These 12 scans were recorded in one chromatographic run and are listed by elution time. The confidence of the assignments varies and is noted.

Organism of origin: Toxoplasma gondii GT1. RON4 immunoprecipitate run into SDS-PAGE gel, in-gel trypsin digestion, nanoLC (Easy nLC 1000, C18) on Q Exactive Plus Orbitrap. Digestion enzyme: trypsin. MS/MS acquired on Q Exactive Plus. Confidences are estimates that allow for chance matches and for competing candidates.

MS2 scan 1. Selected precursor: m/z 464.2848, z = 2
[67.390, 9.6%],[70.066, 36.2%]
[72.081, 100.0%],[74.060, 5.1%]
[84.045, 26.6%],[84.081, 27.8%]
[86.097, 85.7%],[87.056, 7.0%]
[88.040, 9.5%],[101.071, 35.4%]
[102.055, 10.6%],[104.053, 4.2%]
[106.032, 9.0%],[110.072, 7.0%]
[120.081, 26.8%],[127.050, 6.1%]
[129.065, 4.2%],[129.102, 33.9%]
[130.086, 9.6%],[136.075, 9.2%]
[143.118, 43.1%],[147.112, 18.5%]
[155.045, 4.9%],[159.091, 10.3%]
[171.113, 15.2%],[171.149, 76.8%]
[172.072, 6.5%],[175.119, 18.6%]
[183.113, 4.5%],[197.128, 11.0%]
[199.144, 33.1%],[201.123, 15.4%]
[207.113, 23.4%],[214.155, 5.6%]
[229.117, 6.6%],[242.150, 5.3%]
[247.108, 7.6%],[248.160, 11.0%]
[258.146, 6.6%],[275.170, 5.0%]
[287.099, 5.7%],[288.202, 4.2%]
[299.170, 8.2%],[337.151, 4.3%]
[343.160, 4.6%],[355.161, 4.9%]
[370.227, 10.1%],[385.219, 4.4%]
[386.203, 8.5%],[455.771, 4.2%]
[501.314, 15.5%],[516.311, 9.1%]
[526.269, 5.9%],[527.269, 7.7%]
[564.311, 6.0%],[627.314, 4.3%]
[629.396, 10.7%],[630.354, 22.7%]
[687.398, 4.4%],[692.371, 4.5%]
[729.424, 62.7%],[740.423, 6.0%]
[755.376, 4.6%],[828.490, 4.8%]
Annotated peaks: 72.081: imm(V), 84.045: imm(E-H2O), 86.097: imm(L/I), 87.056: imm(N), 102.055: imm(E), 171.149: a2+, 175.119: y1+, 199.144: b2+, 201.123: int(VE-CO), 229.117: int(VE), 288.202: y2+, 343.160: int(VEN), 455.771: parent-NH3++, 501.314: y4+, 630.354: y5+, 729.424: y6+, 828.490: y7+
Call: VVVENVLR [99%]
Calculated mass: 926.5549 Da
Source protein: Bifunctional protein FolC subfamily protein (TGGT1_271350, S7WCZ6)

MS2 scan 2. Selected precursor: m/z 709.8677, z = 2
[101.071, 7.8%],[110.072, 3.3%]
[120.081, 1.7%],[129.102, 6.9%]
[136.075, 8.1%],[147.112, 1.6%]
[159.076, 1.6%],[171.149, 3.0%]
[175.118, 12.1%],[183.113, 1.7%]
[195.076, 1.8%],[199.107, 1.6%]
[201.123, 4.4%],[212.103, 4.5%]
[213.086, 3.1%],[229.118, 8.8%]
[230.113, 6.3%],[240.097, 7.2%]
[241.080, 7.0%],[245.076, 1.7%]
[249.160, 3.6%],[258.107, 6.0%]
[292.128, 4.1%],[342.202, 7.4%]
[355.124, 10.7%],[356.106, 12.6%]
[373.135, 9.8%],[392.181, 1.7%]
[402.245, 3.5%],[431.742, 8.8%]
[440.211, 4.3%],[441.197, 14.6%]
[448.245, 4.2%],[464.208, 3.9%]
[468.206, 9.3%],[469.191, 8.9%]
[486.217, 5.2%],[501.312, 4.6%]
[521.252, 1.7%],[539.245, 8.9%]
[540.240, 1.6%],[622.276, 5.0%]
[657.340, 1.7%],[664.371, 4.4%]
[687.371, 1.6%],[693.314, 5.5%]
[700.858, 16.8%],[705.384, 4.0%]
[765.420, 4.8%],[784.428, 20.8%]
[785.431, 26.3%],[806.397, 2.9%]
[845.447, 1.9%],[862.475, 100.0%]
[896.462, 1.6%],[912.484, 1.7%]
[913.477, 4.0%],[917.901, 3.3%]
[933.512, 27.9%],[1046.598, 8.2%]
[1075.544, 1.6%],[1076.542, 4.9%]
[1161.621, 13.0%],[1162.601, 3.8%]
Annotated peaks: 101.071: a1+, 136.075: imm(Y), 175.118: y1+, 199.107: int(PT), 201.123: int(DL-CO), 229.118: int(DL), 230.113: a2+, 240.097: b2-H2O+, 241.080: b2-NH3+, 245.076: int(ED), 258.107: b2+, 355.124: b3-H2O+, 356.106: b3-NH3+, 373.135: b3+, 402.245: y3+, 431.742: y7++, 468.206: b4-H2O+, 469.191: b4-NH3+, 486.217: b4+, 501.312: y4+, 539.245: b5-H2O+, 664.371: y5+, 700.858: parent-H2O++, 765.420: y6+, 845.447: y7-NH3+, 862.475: y7+, 933.512: y8+, 1046.598: y9+, 1161.621: y10+
Call: QEDLAPTYVNIR [99%]
Calculated mass: 1417.7201 Da
Source protein: Nudix-type motif 9 isoform a family protein (TGGT1_247220, S7V1E9)
Probable co-eluting peptide: LPGHSGSVNDVC[Carbamidomethyl]FHPTEPVIASASSDR, 4+, precursor 709.84. Ions: 464.208: y4+, 622.276: y6+, 693.314: y7+, 806.397: y8+

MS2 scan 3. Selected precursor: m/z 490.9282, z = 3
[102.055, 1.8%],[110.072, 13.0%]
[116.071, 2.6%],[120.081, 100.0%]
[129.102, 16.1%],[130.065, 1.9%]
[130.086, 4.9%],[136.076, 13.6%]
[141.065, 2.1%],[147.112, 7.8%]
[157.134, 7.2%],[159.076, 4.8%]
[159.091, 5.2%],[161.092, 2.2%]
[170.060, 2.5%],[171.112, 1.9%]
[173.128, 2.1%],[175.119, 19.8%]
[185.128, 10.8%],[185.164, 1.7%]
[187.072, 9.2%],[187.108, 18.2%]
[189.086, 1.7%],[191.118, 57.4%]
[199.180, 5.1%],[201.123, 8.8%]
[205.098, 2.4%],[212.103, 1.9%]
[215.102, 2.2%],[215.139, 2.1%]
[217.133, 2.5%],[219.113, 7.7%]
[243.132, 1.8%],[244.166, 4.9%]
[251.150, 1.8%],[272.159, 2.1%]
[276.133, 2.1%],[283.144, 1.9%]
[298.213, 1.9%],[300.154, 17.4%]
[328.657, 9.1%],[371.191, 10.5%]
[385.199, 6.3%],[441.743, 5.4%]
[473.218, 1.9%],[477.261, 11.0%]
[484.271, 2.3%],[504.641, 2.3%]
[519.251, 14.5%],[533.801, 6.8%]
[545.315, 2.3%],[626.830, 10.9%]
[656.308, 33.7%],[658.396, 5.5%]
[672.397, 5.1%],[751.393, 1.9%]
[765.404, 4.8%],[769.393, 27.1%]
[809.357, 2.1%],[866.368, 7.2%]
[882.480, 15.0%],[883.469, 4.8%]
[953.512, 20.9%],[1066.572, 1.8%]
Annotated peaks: 102.055: imm(E), 110.072: imm(H), 120.081: imm(F), 157.134: int(IA-CO), 159.076: int(GE-CO), 175.119: y1+, 185.128: int(IA), 187.072: int(GE), 191.118: a2+, 205.098: int(FG), 215.139: int(EI-CO), 219.113: b2+, 243.132: int(EI), 251.150: int(IH), 276.133: b3+, 298.213: int(IAL), 300.154: int(GEI), 328.657: y5++, 371.191: int(GEIA), 385.199: y6++, 441.743: y7++, 477.261: y8++, 519.251: y4+, 533.801: y9++, 626.830: y11++, 656.308: y5+, 751.393: y6-H2O+, 769.393: y6+, 882.480: y7+, 953.512: y8+, 1066.572: b10+
Call: AFGEIALIHNTER [99%]
Calculated mass: 1469.7627 Da
Source protein: cGMP-dependent protein kinase (PKG, Q8MMZ7)

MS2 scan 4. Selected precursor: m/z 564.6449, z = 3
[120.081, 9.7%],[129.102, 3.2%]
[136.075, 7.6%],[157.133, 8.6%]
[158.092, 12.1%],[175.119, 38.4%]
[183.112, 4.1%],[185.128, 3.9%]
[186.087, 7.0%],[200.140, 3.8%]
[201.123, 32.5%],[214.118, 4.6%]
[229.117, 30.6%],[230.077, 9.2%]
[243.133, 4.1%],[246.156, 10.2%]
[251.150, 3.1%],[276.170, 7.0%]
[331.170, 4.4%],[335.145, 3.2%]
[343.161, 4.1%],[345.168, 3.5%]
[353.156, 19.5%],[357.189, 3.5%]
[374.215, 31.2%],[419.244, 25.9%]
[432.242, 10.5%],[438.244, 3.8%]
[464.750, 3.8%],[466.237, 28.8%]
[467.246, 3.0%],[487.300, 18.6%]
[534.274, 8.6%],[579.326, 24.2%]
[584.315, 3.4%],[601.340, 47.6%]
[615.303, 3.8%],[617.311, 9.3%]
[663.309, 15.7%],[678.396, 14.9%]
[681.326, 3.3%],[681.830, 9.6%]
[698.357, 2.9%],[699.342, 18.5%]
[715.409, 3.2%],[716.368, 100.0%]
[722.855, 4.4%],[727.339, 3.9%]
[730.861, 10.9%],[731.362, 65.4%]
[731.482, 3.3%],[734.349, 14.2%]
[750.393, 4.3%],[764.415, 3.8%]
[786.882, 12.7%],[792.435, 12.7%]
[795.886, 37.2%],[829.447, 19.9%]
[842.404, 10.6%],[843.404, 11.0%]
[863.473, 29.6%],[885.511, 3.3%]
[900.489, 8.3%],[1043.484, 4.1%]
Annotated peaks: 157.133: int(AL-CO), 158.092: y1-NH3+, 175.119: y1+, 185.128: int(AL), 186.087: int(NA), 201.123: int(LD-CO), 214.118: int(VN), 229.117: int(LD), 230.077: int(DN), 246.156: y2+, 251.150: int(HI), 335.145: b3-H2O+, 343.161: int(LDN), 353.156: b3+, 357.189: y3-NH3+, 374.215: y3+, 432.242: b8++, 438.244: a4+, 466.237: b4+, 487.300: y4+, 579.326: b5+, 584.315: y5-NH3+, 601.340: y5+, 678.396: b6+, 698.357: y6-H2O+, 699.342: y6-NH3+, 716.368: y6+, 750.393: b14-H2O++, 792.435: b7+, 829.447: y7+, 863.473: b8+, 900.489: y8+
Call: SQHIIVNALDNIQAR [99%]
Calculated mass: 1690.9115 Da
Source protein: E1 ubiquitin-activating enzyme (TGGT1_290290, S7UQ93)

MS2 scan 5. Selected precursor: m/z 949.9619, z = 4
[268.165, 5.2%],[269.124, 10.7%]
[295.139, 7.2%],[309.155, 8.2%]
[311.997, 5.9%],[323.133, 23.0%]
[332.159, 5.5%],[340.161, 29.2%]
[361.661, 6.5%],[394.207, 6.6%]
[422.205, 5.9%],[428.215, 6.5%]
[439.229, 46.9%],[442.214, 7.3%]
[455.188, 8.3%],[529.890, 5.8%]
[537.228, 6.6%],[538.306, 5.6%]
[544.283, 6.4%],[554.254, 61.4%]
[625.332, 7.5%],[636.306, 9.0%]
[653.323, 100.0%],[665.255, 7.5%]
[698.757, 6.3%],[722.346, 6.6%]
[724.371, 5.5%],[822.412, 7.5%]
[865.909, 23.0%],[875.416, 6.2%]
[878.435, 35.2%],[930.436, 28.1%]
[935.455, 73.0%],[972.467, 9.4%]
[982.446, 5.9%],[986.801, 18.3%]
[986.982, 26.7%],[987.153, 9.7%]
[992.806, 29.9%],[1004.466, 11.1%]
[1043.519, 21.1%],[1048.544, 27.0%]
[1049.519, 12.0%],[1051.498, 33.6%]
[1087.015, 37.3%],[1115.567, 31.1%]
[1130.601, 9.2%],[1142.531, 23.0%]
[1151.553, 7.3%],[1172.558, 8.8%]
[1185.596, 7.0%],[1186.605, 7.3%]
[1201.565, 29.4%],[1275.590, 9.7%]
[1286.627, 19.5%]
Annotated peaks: 268.165: int(AVP), 269.124: int(PNG), 340.161: int(PNGA), 394.207: int(PAPGA), 428.215: int(LENA), 439.229: int(PNGAV), 537.228: b6-NH3+, 554.254: b6+, 625.332: a7+, 653.323: b7+, 865.909: y17++, 878.435: y9+, 930.436: y18++, 935.455: y10+, 986.982: y19++, 992.806: y29+++, 1048.544: y11+, 1051.498: y20++, 1087.015: y21++, 1142.531: y22-NH3++, 1185.596: y12+, 1186.605: y12+ isotope, 1201.565: y23++
Call: VDPNGAVPAPGATTFTQAELENAC[Carbamidomethyl]VTHIGPGGSGNYVK [90%]
Calculated mass: 3795.8163 Da
Source protein: 6-phosphogluconate dehydrogenase, decarboxylating (TGGT1_307850, A0A125YFW0)

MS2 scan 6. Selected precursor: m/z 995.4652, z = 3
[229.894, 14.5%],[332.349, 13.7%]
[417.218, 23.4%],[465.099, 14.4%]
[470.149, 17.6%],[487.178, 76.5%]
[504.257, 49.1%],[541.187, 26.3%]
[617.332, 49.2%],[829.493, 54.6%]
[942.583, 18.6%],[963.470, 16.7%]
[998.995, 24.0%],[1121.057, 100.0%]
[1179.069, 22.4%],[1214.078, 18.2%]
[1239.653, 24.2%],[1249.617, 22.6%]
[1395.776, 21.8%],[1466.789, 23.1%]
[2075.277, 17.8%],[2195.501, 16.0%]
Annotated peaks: 417.218: y5+, 470.149: b5-NH3+, 487.178: b5+, 504.257: y6+, 541.187: b6-NH3+, 617.332: y7+, 829.493: y9+, 942.583: y10+, 963.470: y19++, 998.995: y20++, 1121.057: y22++, 1214.078: y24++, 1239.653: y12+, 1249.617: y25++, 1395.776: y14+, 1466.789: y15+
Call: DADNAAADPFAETNDAGVC[Carbamidomethyl]HILVLSGGGAR [90%]
Calculated mass: 2983.3730 Da
Source protein: Phospholipase, patatin family protein (TGGT1_232600, S7V2V6)

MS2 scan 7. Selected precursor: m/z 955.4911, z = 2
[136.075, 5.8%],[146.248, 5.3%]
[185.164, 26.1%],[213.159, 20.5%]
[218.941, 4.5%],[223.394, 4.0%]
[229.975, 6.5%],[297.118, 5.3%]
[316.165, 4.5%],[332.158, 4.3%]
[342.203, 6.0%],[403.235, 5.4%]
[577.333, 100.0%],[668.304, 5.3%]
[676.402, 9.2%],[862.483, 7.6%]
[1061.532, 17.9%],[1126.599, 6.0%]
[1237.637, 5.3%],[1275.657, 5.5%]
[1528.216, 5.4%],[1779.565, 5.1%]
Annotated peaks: 136.075: imm(Y), 185.164: a2+, 213.159: b2+, 332.158: int(PSF), 342.203: b3+, 577.333: y5+, 676.402: y6+, 862.483: y7+, 1126.599: y9+, 1237.637: y10-NH3+
Call: LVEANEQTYWVPSFVK [90%]
Calculated mass: 1908.9622 Da
Source protein: isoleucine--tRNA ligase (TGGT1_207640, S7UJP0)

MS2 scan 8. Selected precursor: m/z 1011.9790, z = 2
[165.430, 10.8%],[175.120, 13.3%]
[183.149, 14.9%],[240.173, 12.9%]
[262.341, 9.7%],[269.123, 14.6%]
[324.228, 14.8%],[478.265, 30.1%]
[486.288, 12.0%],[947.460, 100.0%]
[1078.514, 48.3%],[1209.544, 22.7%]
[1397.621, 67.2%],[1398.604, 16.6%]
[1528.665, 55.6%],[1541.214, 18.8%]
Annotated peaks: 175.120: y1+, 269.123: b3+, 324.228: int(PLL), 478.265: b5-NH3+, 947.460: y8+, 1078.514: y9+, 1209.544: y10+, 1397.621: y12+, 1528.665: y13+
Call: GNPLLMSTMMPQLSTMDR [90%]
Calculated mass: 2021.9407 Da
Source protein: Heat shock protein HSP28 (TGGT1_286720, A0A125YWV5)

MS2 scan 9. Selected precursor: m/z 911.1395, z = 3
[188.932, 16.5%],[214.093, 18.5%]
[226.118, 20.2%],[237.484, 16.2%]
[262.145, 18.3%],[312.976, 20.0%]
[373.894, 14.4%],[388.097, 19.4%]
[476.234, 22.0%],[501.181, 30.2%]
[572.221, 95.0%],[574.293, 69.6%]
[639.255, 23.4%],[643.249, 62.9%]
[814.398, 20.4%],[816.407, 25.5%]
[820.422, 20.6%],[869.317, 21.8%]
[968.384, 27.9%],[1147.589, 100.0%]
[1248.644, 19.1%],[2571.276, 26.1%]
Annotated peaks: 476.234: y7++, 574.293: y9++, 814.398: y6+, 816.407: b6+, 1147.589: y9+, 1248.644: y10+
Call: IPQYQWVQQAAGLTPVHIYEFSR [60%]

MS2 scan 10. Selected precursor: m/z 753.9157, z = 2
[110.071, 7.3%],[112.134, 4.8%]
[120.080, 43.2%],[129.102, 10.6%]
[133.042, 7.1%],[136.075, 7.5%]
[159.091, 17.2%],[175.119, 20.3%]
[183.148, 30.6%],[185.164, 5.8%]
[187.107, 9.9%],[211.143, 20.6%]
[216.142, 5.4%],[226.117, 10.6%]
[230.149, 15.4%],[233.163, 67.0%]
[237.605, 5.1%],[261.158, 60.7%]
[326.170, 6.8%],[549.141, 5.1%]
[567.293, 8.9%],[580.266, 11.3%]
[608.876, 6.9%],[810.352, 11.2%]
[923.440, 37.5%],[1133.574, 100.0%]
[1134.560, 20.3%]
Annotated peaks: 120.080: imm(F), 175.119: y1+, 183.148: int(IP-CO), 211.143: int(IP), 233.163: a2+, 261.158: b2+, 567.293: y9++, 580.266: y4+, 810.352: y6+, 923.440: y7+, 1133.574: y9+
Call: FLIPILTEEFER [99%]
Calculated mass: 1505.8130 Da
Source protein: HEAT repeat-containing protein (TGGT1_305040, S7UI98)

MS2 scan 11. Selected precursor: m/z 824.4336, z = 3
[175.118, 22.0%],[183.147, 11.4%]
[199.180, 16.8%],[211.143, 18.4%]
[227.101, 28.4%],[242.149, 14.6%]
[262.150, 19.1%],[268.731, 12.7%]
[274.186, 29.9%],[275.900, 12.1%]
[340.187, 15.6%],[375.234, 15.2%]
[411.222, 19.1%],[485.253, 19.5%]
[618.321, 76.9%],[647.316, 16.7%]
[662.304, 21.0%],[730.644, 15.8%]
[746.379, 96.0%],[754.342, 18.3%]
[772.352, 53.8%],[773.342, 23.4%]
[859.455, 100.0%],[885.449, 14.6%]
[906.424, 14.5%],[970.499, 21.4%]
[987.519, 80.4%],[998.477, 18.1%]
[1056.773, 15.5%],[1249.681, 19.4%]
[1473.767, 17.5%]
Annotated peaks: 175.118: y1+, 183.147: int(LP-CO), 199.180: a2+, 211.143: int(LP), 227.101: int(PE), 242.149: int(LQ), 262.150: y2+, 340.187: int(PLE), 375.234: y3+, 411.222: int(PLEA), 485.253: y8-H2O++, 618.321: y5+, 746.379: y6+, 859.455: y7+, 970.499: y8-NH3+, 987.519: y8+, 1473.767: y12+
Call: LLPLEAMETPEFLQLQNEISR [90%]
Calculated mass: 2470.2778 Da
Source protein: Rhoptry protein ROP5 (TGGT1_411430, S7UG16)

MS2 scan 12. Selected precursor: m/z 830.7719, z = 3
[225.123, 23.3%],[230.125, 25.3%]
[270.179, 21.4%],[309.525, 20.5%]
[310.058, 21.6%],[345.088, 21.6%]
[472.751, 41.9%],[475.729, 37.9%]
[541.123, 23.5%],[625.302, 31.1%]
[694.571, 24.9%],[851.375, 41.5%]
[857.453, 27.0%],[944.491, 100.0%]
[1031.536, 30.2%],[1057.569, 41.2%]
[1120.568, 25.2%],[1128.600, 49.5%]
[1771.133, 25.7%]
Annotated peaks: 472.751: y9++, 851.375: b8+, 857.453: y8+, 944.491: y9+, 1057.569: y10+, 1128.600: y11+
Call: NPQDPADIVADLLALSGFAHQAVK [60%]